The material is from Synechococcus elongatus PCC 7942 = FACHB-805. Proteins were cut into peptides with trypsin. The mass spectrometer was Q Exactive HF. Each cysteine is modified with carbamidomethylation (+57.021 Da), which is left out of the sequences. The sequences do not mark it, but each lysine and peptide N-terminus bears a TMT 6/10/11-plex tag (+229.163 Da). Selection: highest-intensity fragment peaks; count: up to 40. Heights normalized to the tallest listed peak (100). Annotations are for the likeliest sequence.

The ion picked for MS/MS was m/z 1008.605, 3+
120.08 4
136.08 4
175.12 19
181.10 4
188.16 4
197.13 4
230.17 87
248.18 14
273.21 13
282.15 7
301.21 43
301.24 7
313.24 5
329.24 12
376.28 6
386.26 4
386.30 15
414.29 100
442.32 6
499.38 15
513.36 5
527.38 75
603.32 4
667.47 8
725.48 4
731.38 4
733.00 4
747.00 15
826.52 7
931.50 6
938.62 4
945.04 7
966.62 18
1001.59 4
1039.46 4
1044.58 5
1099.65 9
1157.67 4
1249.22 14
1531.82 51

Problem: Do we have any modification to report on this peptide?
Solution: No modification to report.

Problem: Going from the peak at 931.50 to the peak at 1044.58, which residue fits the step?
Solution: Observed difference: 113.08. Matching residue: leucine or isoleucine (L/I). Residue mass: 113.08.

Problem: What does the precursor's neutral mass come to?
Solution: 3022.793 Da, obtained as 3 × (m/z − 1.00728).

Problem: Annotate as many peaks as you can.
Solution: 175.12 y1 | 603.32 y6 | 731.38 y7 | 931.50 y9 | 1044.58 y10 | 1157.67 y11 | 1531.82 y15 | 945.04 y16^2 | 1001.59 y17^2 | 1099.65 y19^2 | 1249.22 y22^2 | 301.21 b1 | 414.29 b2 | 527.38 b3 | 725.48 b5 | 826.52 b6 | 747.00 b10^2 | 273.21 a1 | 386.30 a2 | 499.38 a3 | 197.13 internal-PV | 667.47 internal-PVLK | 136.08 Imm-Y | 230.17 intact tag

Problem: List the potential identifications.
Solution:
#1 ALIPTTPVLKPGGYLLTVQGATQAR (near certain)